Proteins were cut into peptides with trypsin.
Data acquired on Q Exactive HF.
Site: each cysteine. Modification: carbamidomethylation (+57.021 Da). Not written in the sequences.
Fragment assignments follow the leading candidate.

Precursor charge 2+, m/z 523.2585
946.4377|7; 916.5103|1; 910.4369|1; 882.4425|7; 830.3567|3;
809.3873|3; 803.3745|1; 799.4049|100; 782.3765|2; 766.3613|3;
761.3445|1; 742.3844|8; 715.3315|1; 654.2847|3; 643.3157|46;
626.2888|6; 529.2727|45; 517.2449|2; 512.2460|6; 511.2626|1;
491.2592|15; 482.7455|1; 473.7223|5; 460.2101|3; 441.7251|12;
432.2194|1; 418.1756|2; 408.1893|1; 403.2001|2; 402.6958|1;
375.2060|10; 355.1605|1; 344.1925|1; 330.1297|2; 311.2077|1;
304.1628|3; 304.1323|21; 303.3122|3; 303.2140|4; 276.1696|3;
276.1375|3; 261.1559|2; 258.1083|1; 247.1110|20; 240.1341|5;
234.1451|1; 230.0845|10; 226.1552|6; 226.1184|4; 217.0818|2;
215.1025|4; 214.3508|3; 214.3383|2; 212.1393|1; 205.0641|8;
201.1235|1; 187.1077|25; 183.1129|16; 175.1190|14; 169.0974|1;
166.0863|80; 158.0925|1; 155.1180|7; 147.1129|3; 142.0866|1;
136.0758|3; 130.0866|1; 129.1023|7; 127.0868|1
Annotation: 175.1190 is y1 +R, 304.1628 is y2 +E, 432.2194 is y3 +Q, 529.2727 is y4 +P, 643.3157 is y5 +N, 742.3844 is y6 +V, 799.4049 is y7 +G, 946.4377 is y8 +M[+15.9949], 473.7223 is y8++, 247.1110 is b2 +VM[+15.9949], 304.1323 is b3 +G, 403.2001 is b4 +V, 517.2449 is b5 +N, 158.0925 is y1-NH3, 511.2626 is y4-H2O, 512.2460 is y4-NH3, 626.2888 is y5-NH3, 782.3765 is y7-NH3, 882.4425 is y8-CH4SO, 441.7251 is y8-CH4SO++, 183.1129 is b2-CH4SO, 240.1341 is b3-CH4SO, 276.1375 is a3, 375.2060 is a4, 491.2592 is precursor-CH4SO++, 205.0641 is int. M[+15.9949]G, 226.1184 is int. PQ, 258.1083 is int. QE, 355.1605 is int. PQE, 418.1756 is int. M[+15.9949]GVN
Call: VM[+15.9949]GVNPQER
Confidence: 99%
Modified residues: oxidation on M2; Precursor mass error: +0.2 ppm; Share of listed intensity explained: 65%; Backbone bonds with an ion: 8 of 8; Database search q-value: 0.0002; Order not shown by the fragments: none